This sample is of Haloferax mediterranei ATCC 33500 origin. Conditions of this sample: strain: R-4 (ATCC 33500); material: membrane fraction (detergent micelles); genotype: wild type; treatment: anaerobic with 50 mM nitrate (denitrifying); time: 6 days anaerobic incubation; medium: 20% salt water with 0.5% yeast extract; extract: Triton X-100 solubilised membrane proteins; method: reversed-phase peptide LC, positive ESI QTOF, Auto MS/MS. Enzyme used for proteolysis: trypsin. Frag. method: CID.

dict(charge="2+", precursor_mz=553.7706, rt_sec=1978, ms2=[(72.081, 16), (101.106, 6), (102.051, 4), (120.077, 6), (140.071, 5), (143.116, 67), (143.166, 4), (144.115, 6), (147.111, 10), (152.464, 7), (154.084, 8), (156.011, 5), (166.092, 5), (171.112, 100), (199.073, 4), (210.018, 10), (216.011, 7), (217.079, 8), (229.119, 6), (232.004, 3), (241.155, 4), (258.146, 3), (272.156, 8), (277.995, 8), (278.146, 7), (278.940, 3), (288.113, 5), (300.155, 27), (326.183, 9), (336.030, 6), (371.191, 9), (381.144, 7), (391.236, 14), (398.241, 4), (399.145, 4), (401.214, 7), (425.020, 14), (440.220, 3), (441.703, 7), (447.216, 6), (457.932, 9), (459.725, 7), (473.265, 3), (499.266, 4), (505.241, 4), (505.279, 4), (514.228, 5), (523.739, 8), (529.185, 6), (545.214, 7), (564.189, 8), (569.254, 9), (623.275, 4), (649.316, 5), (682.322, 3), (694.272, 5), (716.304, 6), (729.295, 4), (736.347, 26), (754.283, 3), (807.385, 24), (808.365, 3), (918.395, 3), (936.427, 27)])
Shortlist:
1. AVEASEEIMK (near certain)
Calculated monoisotopic mass: 1105.5325 Da; Matched intensity: 59%; Cleavages seen: 7 of 9; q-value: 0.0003; Protein match: ABC-type cobalamin/Iron(III)-siderophore transport system, substrate-binding protein (fhuB, I3R3M4); Protein positions: 284-293; Taxon: Haloferax mediterranei
Interpreted peaks: 147.111 (y1); 278.146 (y2); 391.236 (y3); 649.316 (y5); 736.347 (y6); 807.385 (y7); 936.427 (y8); 171.112 (b2); 300.155 (b3); 371.191 (b4); 716.304 (b7); 569.254 (b6-18); 143.116 (a2); 272.156 (a3); 217.079 (internal SE); 72.081 (V immonium); 101.106 (K immonium)